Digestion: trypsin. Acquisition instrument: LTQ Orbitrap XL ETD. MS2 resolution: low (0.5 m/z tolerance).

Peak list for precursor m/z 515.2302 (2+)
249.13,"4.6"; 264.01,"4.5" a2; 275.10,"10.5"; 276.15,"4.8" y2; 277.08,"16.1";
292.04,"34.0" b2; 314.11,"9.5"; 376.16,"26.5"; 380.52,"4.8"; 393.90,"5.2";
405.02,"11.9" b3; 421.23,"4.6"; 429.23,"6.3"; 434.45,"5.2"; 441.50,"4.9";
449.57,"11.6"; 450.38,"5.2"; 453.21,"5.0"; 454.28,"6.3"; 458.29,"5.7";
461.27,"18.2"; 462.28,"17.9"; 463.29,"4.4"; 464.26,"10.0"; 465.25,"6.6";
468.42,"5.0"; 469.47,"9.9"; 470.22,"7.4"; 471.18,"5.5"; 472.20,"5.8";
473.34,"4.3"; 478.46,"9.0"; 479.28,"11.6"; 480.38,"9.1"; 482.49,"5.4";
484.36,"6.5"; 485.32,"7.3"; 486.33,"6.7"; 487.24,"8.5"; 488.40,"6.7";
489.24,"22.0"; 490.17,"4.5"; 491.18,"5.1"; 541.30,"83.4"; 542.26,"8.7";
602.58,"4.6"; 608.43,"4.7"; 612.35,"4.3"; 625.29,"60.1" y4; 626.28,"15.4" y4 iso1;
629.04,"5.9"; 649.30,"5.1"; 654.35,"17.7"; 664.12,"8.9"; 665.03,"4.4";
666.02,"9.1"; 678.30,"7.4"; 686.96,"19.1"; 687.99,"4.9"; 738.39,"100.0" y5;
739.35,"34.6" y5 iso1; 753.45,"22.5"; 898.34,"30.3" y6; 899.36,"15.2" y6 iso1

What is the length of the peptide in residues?
7 residues.

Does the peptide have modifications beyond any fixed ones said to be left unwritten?
Yes. Modification(s): carbamidomethylation on C2.

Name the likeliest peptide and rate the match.
MC[+57.0215]IYWEK
Probability: 98%

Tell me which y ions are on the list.
y2, y4, y5 and y6.

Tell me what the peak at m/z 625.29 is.
m/z: 625.29 | Ion: y4 | Description: the last 4 residues (YWEK), charge 1+

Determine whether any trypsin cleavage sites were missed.
There are none.

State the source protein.
Zinc finger protein 2 (C3747_258g217c, A0A2V2VG43), residues 90 to 96; it is shared, with other genes numbering 1.